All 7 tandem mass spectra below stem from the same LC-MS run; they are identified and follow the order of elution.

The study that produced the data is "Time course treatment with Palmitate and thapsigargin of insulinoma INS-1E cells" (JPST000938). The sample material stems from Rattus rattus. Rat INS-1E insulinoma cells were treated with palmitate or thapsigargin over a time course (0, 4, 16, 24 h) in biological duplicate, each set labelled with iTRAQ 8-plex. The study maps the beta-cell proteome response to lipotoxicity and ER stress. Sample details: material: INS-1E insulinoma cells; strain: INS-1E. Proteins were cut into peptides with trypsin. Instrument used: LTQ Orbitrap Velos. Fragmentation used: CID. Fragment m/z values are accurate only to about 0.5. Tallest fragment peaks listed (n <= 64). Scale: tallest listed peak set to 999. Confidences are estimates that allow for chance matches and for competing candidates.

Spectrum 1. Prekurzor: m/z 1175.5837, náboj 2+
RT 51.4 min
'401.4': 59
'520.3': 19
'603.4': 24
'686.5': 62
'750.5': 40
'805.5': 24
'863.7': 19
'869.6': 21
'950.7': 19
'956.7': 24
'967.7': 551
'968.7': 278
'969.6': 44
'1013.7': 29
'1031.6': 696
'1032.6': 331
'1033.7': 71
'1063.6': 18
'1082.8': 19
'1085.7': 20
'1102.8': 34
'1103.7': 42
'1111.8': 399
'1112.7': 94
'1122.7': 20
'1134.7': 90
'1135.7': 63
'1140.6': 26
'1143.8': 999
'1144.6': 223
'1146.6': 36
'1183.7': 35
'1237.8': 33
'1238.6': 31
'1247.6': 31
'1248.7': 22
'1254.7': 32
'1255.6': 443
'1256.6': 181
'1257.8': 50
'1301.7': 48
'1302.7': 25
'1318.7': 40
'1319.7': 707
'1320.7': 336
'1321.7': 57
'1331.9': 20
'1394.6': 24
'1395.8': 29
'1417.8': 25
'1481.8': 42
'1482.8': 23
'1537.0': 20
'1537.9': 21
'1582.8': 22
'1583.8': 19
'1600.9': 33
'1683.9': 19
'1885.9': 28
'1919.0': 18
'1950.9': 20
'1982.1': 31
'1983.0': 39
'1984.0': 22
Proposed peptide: [+304.2054]-SQM[+15.9949]TTSFTDPAISM[+15.9949]DLLR
ID confidence: secure, 99%
Other possibilities: none in contention
What each peak is:
'401.4': 59 [y3+]
'520.3': 19 [b2+]
'603.4': 24 [unassigned]
'686.5': 62 [unassigned]
'750.5': 40 [unassigned]
'805.5': 24 [unassigned]
'863.7': 19 [unassigned]
'869.6': 21 [b5+]
'950.7': 19 [unassigned]
'956.7': 24 [b6+]
'967.7': 551 [unassigned]
'968.7': 278 [unassigned]
'969.6': 44 [unassigned]
'1013.7': 29 [y9-H2O+]
'1031.6': 696 [y9+]
'1032.6': 331 [y9+ isotope]
'1033.7': 71 [unassigned]
'1063.6': 18 [unassigned]
'1082.8': 19 [unassigned]
'1085.7': 20 [b7-H2O+]
'1102.8': 34 [unassigned]
'1103.7': 42 [b7+]
'1111.8': 399 [unassigned]
'1112.7': 94 [unassigned]
'1122.7': 20 [unassigned]
'1134.7': 90 [unassigned]
'1135.7': 63 [unassigned]
'1140.6': 26 [unassigned]
'1143.8': 999 [unassigned]
'1144.6': 223 [unassigned]
'1146.6': 36 [y10+]
'1183.7': 35 [unassigned]
'1237.8': 33 [unassigned]
'1238.6': 31 [unassigned]
'1247.6': 31 [y11+]
'1248.7': 22 [y11+ isotope]
'1254.7': 32 [unassigned]
'1255.6': 443 [unassigned]
'1256.6': 181 [unassigned]
'1257.8': 50 [unassigned]
'1301.7': 48 [b9-H2O+]
'1302.7': 25 [unassigned]
'1318.7': 40 [unassigned]
'1319.7': 707 [b9+]
'1320.7': 336 [b9+ isotope]
'1321.7': 57 [unassigned]
'1331.9': 20 [unassigned]
'1394.6': 24 [unassigned]
'1395.8': 29 [unassigned]
'1417.8': 25 [unassigned]
'1481.8': 42 [y13+]
'1482.8': 23 [y13+ isotope]
'1537.0': 20 [unassigned]
'1537.9': 21 [unassigned]
'1582.8': 22 [unassigned]
'1583.8': 19 [unassigned]
'1600.9': 33 [b12+]
'1683.9': 19 [y15+]
'1885.9': 28 [unassigned]
'1919.0': 18 [unassigned]
'1950.9': 20 [unassigned]
'1982.1': 31 [unassigned]
'1983.0': 39 [unassigned]
'1984.0': 22 [unassigned]

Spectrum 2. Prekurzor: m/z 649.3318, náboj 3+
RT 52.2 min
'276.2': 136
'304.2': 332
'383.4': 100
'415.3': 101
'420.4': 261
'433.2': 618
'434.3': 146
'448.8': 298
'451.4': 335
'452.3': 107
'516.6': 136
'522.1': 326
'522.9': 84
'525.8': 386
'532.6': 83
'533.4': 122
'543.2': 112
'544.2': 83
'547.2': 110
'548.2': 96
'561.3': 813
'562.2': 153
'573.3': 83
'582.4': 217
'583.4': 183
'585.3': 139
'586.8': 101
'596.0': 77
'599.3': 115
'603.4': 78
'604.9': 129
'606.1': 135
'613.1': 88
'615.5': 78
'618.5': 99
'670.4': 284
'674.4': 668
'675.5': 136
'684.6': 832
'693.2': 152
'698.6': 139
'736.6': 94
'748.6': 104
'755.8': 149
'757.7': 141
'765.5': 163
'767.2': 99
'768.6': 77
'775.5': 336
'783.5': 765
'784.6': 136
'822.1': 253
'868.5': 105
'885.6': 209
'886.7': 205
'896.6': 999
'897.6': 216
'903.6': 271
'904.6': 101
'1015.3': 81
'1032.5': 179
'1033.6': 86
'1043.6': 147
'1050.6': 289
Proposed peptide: [+304.2054]-DYSLIM[+15.9949]QTLQEER
ID confidence: secure, 99%
Other possibilities: none in contention
What each peak is:
'276.2': 136 [unassigned]
'304.2': 332 [y2+]
'383.4': 100 [unassigned]
'415.3': 101 [y3-H2O+]
'420.4': 261 [unassigned]
'433.2': 618 [y3+]
'434.3': 146 [y3+ isotope]
'448.8': 298 [unassigned]
'451.4': 335 [unassigned]
'452.3': 107 [unassigned]
'516.6': 136 [unassigned]
'522.1': 326 [b6++]
'522.9': 84 [unassigned]
'525.8': 386 [y8++]
'532.6': 83 [unassigned]
'533.4': 122 [unassigned]
'543.2': 112 [unassigned]
'544.2': 83 [unassigned]
'547.2': 110 [unassigned]
'548.2': 96 [unassigned]
'561.3': 813 [y4+]
'562.2': 153 [y4+ isotope]
'573.3': 83 [unassigned]
'582.4': 217 [y9++]
'583.4': 183 [unassigned]
'585.3': 139 [unassigned]
'586.8': 101 [unassigned]
'596.0': 77 [unassigned]
'599.3': 115 [unassigned]
'603.4': 78 [unassigned]
'604.9': 129 [unassigned]
'606.1': 135 [unassigned]
'613.1': 88 [unassigned]
'615.5': 78 [unassigned]
'618.5': 99 [unassigned]
'670.4': 284 [b3+]
'674.4': 668 [y5+]
'675.5': 136 [y5+ isotope]
'684.6': 832 [b9-H2O++]
'693.2': 152 [unassigned]
'698.6': 139 [unassigned]
'736.6': 94 [unassigned]
'748.6': 104 [b10-H2O++]
'755.8': 149 [unassigned]
'757.7': 141 [b10++]
'765.5': 163 [b4-H2O+]
'767.2': 99 [unassigned]
'768.6': 77 [unassigned]
'775.5': 336 [y6+]
'783.5': 765 [b4+]
'784.6': 136 [b4+ isotope]
'822.1': 253 [b11++]
'868.5': 105 [unassigned]
'885.6': 209 [unassigned]
'886.7': 205 [unassigned]
'896.6': 999 [b5+]
'897.6': 216 [b5+ isotope]
'903.6': 271 [y7+]
'904.6': 101 [y7+ isotope]
'1015.3': 81 [unassigned]
'1032.5': 179 [unassigned]
'1033.6': 86 [unassigned]
'1043.6': 147 [b6+]
'1050.6': 289 [y8+]

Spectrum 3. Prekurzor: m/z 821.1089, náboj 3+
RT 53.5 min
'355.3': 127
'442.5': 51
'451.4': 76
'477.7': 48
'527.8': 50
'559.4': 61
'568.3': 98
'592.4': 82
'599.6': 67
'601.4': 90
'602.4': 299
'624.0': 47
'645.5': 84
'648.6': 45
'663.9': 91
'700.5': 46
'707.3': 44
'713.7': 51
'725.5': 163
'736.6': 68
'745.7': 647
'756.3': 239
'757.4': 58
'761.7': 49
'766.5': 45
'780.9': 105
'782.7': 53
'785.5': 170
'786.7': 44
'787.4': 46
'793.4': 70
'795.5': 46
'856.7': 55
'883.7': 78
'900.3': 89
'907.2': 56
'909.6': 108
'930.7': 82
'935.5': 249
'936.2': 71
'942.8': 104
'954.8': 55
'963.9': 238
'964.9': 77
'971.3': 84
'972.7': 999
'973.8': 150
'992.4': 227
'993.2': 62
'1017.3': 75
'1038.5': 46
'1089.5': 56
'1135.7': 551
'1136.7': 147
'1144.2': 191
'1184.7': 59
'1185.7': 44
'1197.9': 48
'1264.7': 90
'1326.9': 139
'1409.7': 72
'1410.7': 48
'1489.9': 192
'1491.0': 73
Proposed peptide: [+304.2054]-ALIPTTAPQEPETYEDIIR
ID confidence: probable, 90%
Other possibilities: none in contention
What each peak is:
'355.3': 127 [unassigned]
'442.5': 51 [unassigned]
'451.4': 76 [unassigned]
'477.7': 48 [unassigned]
'527.8': 50 [unassigned]
'559.4': 61 [y9-H2O++]
'568.3': 98 [y9++]
'592.4': 82 [unassigned]
'599.6': 67 [b9++]
'601.4': 90 [unassigned]
'602.4': 299 [b3+]
'624.0': 47 [y10-H2O++]
'645.5': 84 [y5+]
'648.6': 45 [unassigned]
'663.9': 91 [b10++]
'700.5': 46 [unassigned]
'707.3': 44 [unassigned]
'713.7': 51 [unassigned]
'725.5': 163 [unassigned]
'736.6': 68 [y12-H2O++]
'745.7': 647 [y12++]
'756.3': 239 [unassigned]
'757.4': 58 [unassigned]
'761.7': 49 [unassigned]
'766.5': 45 [unassigned]
'780.9': 105 [y13++]
'782.7': 53 [b5-H2O+]
'785.5': 170 [unassigned]
'786.7': 44 [unassigned]
'787.4': 46 [unassigned]
'793.4': 70 [unassigned]
'795.5': 46 [unassigned]
'856.7': 55 [unassigned]
'883.7': 78 [b6-H2O+]
'900.3': 89 [b14-H2O++]
'907.2': 56 [unassigned]
'909.6': 108 [y7+]
'930.7': 82 [y16++]
'935.5': 249 [unassigned]
'936.2': 71 [unassigned]
'942.8': 104 [unassigned]
'954.8': 55 [b7-H2O+]
'963.9': 238 [unassigned]
'964.9': 77 [unassigned]
'971.3': 84 [unassigned]
'972.7': 999 [b7+]
'973.8': 150 [unassigned]
'992.4': 227 [unassigned]
'993.2': 62 [unassigned]
'1017.3': 75 [unassigned]
'1038.5': 46 [y8+]
'1089.5': 56 [unassigned]
'1135.7': 551 [y9+]
'1136.7': 147 [y9+ isotope]
'1144.2': 191 [b18++]
'1184.7': 59 [unassigned]
'1185.7': 44 [unassigned]
'1197.9': 48 [b9+]
'1264.7': 90 [y10+]
'1326.9': 139 [b10+]
'1409.7': 72 [unassigned]
'1410.7': 48 [unassigned]
'1489.9': 192 [y12+]
'1491.0': 73 [y12+ isotope]

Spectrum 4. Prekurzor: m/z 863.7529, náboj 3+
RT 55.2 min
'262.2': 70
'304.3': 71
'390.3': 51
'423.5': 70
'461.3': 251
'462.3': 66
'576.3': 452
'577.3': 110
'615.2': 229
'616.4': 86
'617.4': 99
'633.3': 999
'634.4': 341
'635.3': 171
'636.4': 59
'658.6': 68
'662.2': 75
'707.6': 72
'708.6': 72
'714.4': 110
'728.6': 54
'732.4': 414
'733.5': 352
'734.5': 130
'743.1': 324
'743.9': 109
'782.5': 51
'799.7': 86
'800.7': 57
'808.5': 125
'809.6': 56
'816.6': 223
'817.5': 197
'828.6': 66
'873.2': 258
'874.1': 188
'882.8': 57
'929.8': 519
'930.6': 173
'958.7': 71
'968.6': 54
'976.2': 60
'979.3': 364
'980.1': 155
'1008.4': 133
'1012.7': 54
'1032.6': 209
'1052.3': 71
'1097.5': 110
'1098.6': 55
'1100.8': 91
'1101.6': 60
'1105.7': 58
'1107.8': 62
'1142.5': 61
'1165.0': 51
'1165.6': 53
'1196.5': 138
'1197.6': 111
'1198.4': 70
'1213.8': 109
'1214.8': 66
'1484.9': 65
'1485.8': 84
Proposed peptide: [+304.2054]-QM[+15.9949]EVC[+57.0215]EVC[+57.0215]GAFLIVGDAQSR
ID confidence: secure, 99%
Other possibilities: none in contention
What each peak is:
'262.2': 70 [y2+]
'304.3': 71 [unassigned]
'390.3': 51 [y3+]
'423.5': 70 [y8++]
'461.3': 251 [y4+]
'462.3': 66 [y4+ isotope]
'576.3': 452 [y5+]
'577.3': 110 [y5+ isotope]
'615.2': 229 [unassigned]
'616.4': 86 [unassigned]
'617.4': 99 [y12++]
'633.3': 999 [y6+]
'634.4': 341 [y6+ isotope]
'635.3': 171 [unassigned]
'636.4': 59 [unassigned]
'658.6': 68 [unassigned]
'662.2': 75 [unassigned]
'707.6': 72 [unassigned]
'708.6': 72 [unassigned]
'714.4': 110 [y7-H2O+]
'728.6': 54 [unassigned]
'732.4': 414 [y7+]
'733.5': 352 [unassigned]
'734.5': 130 [unassigned]
'743.1': 324 [b10++]
'743.9': 109 [unassigned]
'782.5': 51 [unassigned]
'799.7': 86 [unassigned]
'800.7': 57 [unassigned]
'808.5': 125 [b4+]
'809.6': 56 [b4+ isotope]
'816.6': 223 [b11++]
'817.5': 197 [unassigned]
'828.6': 66 [unassigned]
'873.2': 258 [b12++]
'874.1': 188 [unassigned]
'882.8': 57 [unassigned]
'929.8': 519 [b13++]
'930.6': 173 [unassigned]
'958.7': 71 [y9+]
'968.6': 54 [b5+]
'976.2': 60 [unassigned]
'979.3': 364 [b14++]
'980.1': 155 [unassigned]
'1008.4': 133 [unassigned]
'1012.7': 54 [unassigned]
'1032.6': 209 [unassigned]
'1052.3': 71 [unassigned]
'1097.5': 110 [b6+]
'1098.6': 55 [b6+ isotope]
'1100.8': 91 [b17++]
'1101.6': 60 [unassigned]
'1105.7': 58 [y10+]
'1107.8': 62 [unassigned]
'1142.5': 61 [unassigned]
'1165.0': 51 [unassigned]
'1165.6': 53 [unassigned]
'1196.5': 138 [b7+]
'1197.6': 111 [b7+ isotope]
'1198.4': 70 [unassigned]
'1213.8': 109 [unassigned]
'1214.8': 66 [unassigned]
'1484.9': 65 [unassigned]
'1485.8': 84 [unassigned]

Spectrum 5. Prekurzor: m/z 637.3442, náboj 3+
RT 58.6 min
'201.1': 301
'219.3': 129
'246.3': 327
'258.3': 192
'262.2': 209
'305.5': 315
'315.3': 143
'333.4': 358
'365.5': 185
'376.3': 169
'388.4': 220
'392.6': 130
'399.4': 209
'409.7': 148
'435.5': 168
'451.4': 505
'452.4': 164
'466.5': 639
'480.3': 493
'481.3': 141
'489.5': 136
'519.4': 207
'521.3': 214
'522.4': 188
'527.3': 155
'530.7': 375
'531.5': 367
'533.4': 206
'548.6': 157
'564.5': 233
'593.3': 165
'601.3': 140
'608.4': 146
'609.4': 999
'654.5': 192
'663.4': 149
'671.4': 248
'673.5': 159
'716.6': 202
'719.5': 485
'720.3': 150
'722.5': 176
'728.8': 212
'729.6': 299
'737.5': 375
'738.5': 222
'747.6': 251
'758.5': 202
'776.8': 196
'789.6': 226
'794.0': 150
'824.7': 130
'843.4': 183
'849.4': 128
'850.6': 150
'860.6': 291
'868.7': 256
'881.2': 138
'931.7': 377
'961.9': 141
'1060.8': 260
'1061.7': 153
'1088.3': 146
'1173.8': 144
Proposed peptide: [+304.2054]-LDLTLAELQEM[+15.9949]ASR
ID confidence: secure, 99%
Other possibilities: none in contention
What each peak is:
'201.1': 301 [unassigned]
'219.3': 129 [unassigned]
'246.3': 327 [unassigned]
'258.3': 192 [unassigned]
'262.2': 209 [y2+]
'305.5': 315 [y5++]
'315.3': 143 [y3-H2O+]
'333.4': 358 [y3+]
'365.5': 185 [unassigned]
'376.3': 169 [unassigned]
'388.4': 220 [unassigned]
'392.6': 130 [unassigned]
'399.4': 209 [unassigned]
'409.7': 148 [unassigned]
'435.5': 168 [unassigned]
'451.4': 505 [unassigned]
'452.4': 164 [unassigned]
'466.5': 639 [b6++]
'480.3': 493 [y4+]
'481.3': 141 [y4+ isotope]
'489.5': 136 [unassigned]
'519.4': 207 [unassigned]
'521.3': 214 [unassigned]
'522.4': 188 [unassigned]
'527.3': 155 [unassigned]
'530.7': 375 [b7++]
'531.5': 367 [unassigned]
'533.4': 206 [b2+]
'548.6': 157 [unassigned]
'564.5': 233 [unassigned]
'593.3': 165 [unassigned]
'601.3': 140 [unassigned]
'608.4': 146 [unassigned]
'609.4': 999 [y5+]
'654.5': 192 [unassigned]
'663.4': 149 [unassigned]
'671.4': 248 [unassigned]
'673.5': 159 [unassigned]
'716.6': 202 [unassigned]
'719.5': 485 [unassigned]
'720.3': 150 [unassigned]
'722.5': 176 [unassigned]
'728.8': 212 [unassigned]
'729.6': 299 [b4-H2O+]
'737.5': 375 [y6+]
'738.5': 222 [y6+ isotope]
'747.6': 251 [b4+]
'758.5': 202 [unassigned]
'776.8': 196 [unassigned]
'789.6': 226 [b11++]
'794.0': 150 [unassigned]
'824.7': 130 [unassigned]
'843.4': 183 [unassigned]
'849.4': 128 [unassigned]
'850.6': 150 [y7+]
'860.6': 291 [b5+]
'868.7': 256 [b13++]
'881.2': 138 [unassigned]
'931.7': 377 [b6+]
'961.9': 141 [unassigned]
'1060.8': 260 [b7+]
'1061.7': 153 [b7+ isotope]
'1088.3': 146 [unassigned]
'1173.8': 144 [b8+]

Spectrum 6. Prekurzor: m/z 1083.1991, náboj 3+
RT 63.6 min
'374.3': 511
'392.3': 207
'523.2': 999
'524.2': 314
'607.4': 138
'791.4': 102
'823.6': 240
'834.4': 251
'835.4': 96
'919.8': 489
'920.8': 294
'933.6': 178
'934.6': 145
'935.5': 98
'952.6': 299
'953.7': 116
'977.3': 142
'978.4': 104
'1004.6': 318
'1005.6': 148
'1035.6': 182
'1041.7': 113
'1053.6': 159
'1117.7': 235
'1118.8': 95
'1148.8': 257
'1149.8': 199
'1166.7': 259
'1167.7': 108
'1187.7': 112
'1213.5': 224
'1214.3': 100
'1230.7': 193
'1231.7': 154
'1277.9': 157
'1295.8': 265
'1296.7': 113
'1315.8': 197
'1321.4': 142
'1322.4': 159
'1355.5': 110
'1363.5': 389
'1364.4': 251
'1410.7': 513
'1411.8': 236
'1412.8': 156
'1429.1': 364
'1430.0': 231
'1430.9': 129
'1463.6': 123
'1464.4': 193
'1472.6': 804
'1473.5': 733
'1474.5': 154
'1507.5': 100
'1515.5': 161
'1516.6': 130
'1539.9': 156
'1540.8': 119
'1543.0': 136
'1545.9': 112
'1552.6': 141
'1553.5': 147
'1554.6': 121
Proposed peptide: [+304.2054]-STNSEETIEDEFNTVLLAVGRDSC[+57.0215]TR
ID confidence: probable, 90%
Other possibilities: none in contention
What each peak is:
'374.3': 511 [unassigned]
'392.3': 207 [b1+]
'523.2': 999 [y4+]
'524.2': 314 [y4+ isotope]
'607.4': 138 [b3+]
'791.4': 102 [unassigned]
'823.6': 240 [b5+]
'834.4': 251 [y7-NH3+]
'835.4': 96 [y7-NH3+ isotope]
'919.8': 489 [y16++]
'920.8': 294 [unassigned]
'933.6': 178 [unassigned]
'934.6': 145 [unassigned]
'935.5': 98 [unassigned]
'952.6': 299 [b6+]
'953.7': 116 [b6+ isotope]
'977.3': 142 [y17++]
'978.4': 104 [unassigned]
'1004.6': 318 [y9-NH3+]
'1005.6': 148 [y9-NH3+ isotope]
'1035.6': 182 [b7-H2O+]
'1041.7': 113 [y18++]
'1053.6': 159 [b7+]
'1117.7': 235 [y10-NH3+]
'1118.8': 95 [y10-NH3+ isotope]
'1148.8': 257 [y20++]
'1149.8': 199 [unassigned]
'1166.7': 259 [b8+]
'1167.7': 108 [b8+ isotope]
'1187.7': 112 [unassigned]
'1213.5': 224 [y21++]
'1214.3': 100 [unassigned]
'1230.7': 193 [y11-NH3+]
'1231.7': 154 [y11-NH3+ isotope]
'1277.9': 157 [y22++]
'1295.8': 265 [b9+]
'1296.7': 113 [b9+ isotope]
'1315.8': 197 [unassigned]
'1321.4': 142 [y23++]
'1322.4': 159 [unassigned]
'1355.5': 110 [unassigned]
'1363.5': 389 [b22++]
'1364.4': 251 [unassigned]
'1410.7': 513 [b10+]
'1411.8': 236 [b10+ isotope]
'1412.8': 156 [unassigned]
'1429.1': 364 [y25++]
'1430.0': 231 [unassigned]
'1430.9': 129 [unassigned]
'1463.6': 123 [unassigned]
'1464.4': 193 [unassigned]
'1472.6': 804 [unassigned]
'1473.5': 733 [unassigned]
'1474.5': 154 [unassigned]
'1507.5': 100 [unassigned]
'1515.5': 161 [unassigned]
'1516.6': 130 [unassigned]
'1539.9': 156 [b11+]
'1540.8': 119 [b11+ isotope]
'1543.0': 136 [unassigned]
'1545.9': 112 [unassigned]
'1552.6': 141 [unassigned]
'1553.5': 147 [unassigned]
'1554.6': 121 [unassigned]

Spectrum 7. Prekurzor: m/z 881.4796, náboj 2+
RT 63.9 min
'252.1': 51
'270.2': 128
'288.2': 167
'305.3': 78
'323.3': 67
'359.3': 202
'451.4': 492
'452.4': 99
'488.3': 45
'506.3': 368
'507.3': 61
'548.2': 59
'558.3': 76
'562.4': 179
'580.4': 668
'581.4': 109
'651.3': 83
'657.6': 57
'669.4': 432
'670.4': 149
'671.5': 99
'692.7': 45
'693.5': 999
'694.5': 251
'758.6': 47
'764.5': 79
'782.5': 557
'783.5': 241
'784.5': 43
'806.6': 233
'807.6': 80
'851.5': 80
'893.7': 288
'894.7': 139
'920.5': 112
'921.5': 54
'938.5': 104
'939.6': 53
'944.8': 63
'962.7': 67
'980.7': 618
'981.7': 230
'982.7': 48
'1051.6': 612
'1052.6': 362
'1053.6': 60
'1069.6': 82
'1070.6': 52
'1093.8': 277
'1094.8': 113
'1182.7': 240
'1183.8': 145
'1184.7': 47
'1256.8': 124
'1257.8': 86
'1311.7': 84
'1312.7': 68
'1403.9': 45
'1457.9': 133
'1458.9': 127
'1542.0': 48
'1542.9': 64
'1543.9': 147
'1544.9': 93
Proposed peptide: [+42.0106]-STGAFYISSLLEK[+304.2054]
ID confidence: secure, 99%
Other possibilities: none in contention
What each peak is:
'252.1': 51 [unassigned]
'270.2': 128 [b3-H2O+]
'288.2': 167 [b3+]
'305.3': 78 [unassigned]
'323.3': 67 [unassigned]
'359.3': 202 [b4+]
'451.4': 492 [y1+]
'452.4': 99 [y1+ isotope]
'488.3': 45 [b5-H2O+]
'506.3': 368 [b5+]
'507.3': 61 [b5+ isotope]
'548.2': 59 [unassigned]
'558.3': 76 [unassigned]
'562.4': 179 [y2-H2O+]
'580.4': 668 [y2+]
'581.4': 109 [y2+ isotope]
'651.3': 83 [b6-H2O+]
'657.6': 57 [unassigned]
'669.4': 432 [b6+]
'670.4': 149 [b6+ isotope]
'671.5': 99 [unassigned]
'692.7': 45 [unassigned]
'693.5': 999 [y3+]
'694.5': 251 [y3+ isotope]
'758.6': 47 [unassigned]
'764.5': 79 [b7-H2O+]
'782.5': 557 [b7+]
'783.5': 241 [b7+ isotope]
'784.5': 43 [unassigned]
'806.6': 233 [y4+]
'807.6': 80 [y4+ isotope]
'851.5': 80 [b8-H2O+]
'893.7': 288 [y5+]
'894.7': 139 [y5+ isotope]
'920.5': 112 [unassigned]
'921.5': 54 [unassigned]
'938.5': 104 [b9-H2O+]
'939.6': 53 [b9-H2O+ isotope]
'944.8': 63 [unassigned]
'962.7': 67 [y6-H2O+]
'980.7': 618 [y6+]
'981.7': 230 [y6+ isotope]
'982.7': 48 [unassigned]
'1051.6': 612 [b10-H2O+]
'1052.6': 362 [b10-H2O+ isotope]
'1053.6': 60 [unassigned]
'1069.6': 82 [b10+]
'1070.6': 52 [b10+ isotope]
'1093.8': 277 [y7+]
'1094.8': 113 [y7+ isotope]
'1182.7': 240 [b11+]
'1183.8': 145 [b11+ isotope]
'1184.7': 47 [unassigned]
'1256.8': 124 [y8+]
'1257.8': 86 [y8+ isotope]
'1311.7': 84 [b12+]
'1312.7': 68 [b12+ isotope]
'1403.9': 45 [y9+]
'1457.9': 133 [y10-NH3+]
'1458.9': 127 [y10-NH3+ isotope]
'1542.0': 48 [unassigned]
'1542.9': 64 [unassigned]
'1543.9': 147 [unassigned]
'1544.9': 93 [unassigned]